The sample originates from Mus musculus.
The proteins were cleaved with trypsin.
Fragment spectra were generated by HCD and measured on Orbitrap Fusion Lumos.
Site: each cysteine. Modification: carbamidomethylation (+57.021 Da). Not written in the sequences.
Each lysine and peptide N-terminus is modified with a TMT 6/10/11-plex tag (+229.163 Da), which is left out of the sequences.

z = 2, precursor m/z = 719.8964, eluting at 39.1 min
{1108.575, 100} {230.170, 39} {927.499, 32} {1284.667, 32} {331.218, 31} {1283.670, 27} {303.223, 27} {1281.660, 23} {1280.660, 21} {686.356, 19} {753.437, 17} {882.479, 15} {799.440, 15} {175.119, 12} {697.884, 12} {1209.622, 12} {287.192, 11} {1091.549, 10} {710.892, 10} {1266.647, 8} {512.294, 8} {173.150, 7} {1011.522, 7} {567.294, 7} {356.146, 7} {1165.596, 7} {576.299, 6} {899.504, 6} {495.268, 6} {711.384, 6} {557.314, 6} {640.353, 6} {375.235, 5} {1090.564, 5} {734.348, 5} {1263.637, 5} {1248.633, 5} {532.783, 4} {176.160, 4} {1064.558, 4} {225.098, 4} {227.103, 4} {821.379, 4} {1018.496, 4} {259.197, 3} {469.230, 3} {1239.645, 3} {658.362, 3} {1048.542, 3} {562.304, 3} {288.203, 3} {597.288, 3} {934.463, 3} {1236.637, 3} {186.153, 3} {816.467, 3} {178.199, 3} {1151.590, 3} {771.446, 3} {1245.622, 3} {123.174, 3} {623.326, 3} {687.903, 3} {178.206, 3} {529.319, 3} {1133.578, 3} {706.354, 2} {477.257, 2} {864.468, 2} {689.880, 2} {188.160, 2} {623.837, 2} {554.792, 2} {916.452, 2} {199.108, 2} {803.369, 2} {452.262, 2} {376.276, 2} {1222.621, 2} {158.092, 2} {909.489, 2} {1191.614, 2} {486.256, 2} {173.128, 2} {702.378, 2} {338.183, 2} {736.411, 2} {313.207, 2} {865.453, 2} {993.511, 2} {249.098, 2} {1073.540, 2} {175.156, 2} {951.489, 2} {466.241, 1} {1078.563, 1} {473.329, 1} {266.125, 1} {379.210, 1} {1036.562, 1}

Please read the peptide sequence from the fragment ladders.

Neutral precursor mass: 1437.778 Da, from m/z 719.8964 at charge 2+.

y series, reading in from the C-terminus, initial value water plus a proton (19.018):
y1 175.119: +156.101 = R
y2 288.203: +113.084 = L/I
y3 375.235: +87.032 = S
y4 512.294: +137.059 = H
y5 640.353: +128.059 = Q
y6 753.437: +113.084 = L/I
y7 882.479: +129.042 = E
y8 1011.522: +129.043 = E
y9 1108.575: +97.053 = P
From the last y ion to the whole peptide (MH+): 330.21 = T with the terminal +229.16

From the N-terminus, the b series, with one proton (1.007) as its origin:
b1 331.218: +330.211 = T with the terminal +229.16
b3 557.314: +226.096 = a gap that fits E + P (order open)
b4 686.356: +129.042 = E
b5 799.440: +113.084 = L/I
b6 927.499: +128.059 = Q
b7 1064.558: +137.059 = H
b8 1151.590: +87.032 = S
From: last b ion; to: whole peptide (MH+ - H2O); difference: 269.18 = a gap that fits L/I + R (order open)

We match the spectrum to TPEELQHSLR, calculated mass 1437.778 Da. The ladders do not distinguish L from I.

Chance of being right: 0.99
Interpreted peaks: y9 = 1108.575 | tag ion = 230.170 | b6 = 927.499 | b1 = 331.218 | a1 = 303.223 | b4 = 686.356 | y6 = 753.437 | y7 = 882.479 | b5 = 799.440 | y1 = 175.119 | y9-NH3 = 1091.549 | parent-H2O++ = 710.892 | y4 = 512.294 | y8 = 1011.522 | b8-H2O++ = 567.294 | int(PEE) = 356.146 | b8++ = 576.299 | a6 = 899.504 | y4-NH3 = 495.268 | parent-NH3++ = 711.384 | b3 = 557.314 | y5 = 640.353 | y3 = 375.235 | y9-H2O = 1090.564 | int(PEELQH) = 734.348 | b7++ = 532.783 | b7 = 1064.558 | int(HS) = 225.098 | int(PE) = 227.103 | int(PEEL) = 469.230 | a4 = 658.362 | y2 = 288.203 | int(PEELQ) = 597.288 | b8 = 1151.590 | a5 = 771.446 | y5-NH3 = 623.326 | a3 = 529.319 | b8-H2O = 1133.578 | y7-H2O = 864.468 | b9-H2O++ = 623.837 | y9++ = 554.792 | int(PE-CO) = 199.108 | y1-NH3 = 158.092 | b6-H2O = 909.489 | int(HSL) = 338.183 | y6-NH3 = 736.411 | y7-NH3 = 865.453 | y8-H2O = 993.511 | int(LQHS) = 466.241 | int(QH) = 266.125 | int(LQH) = 379.210 | a7 = 1036.562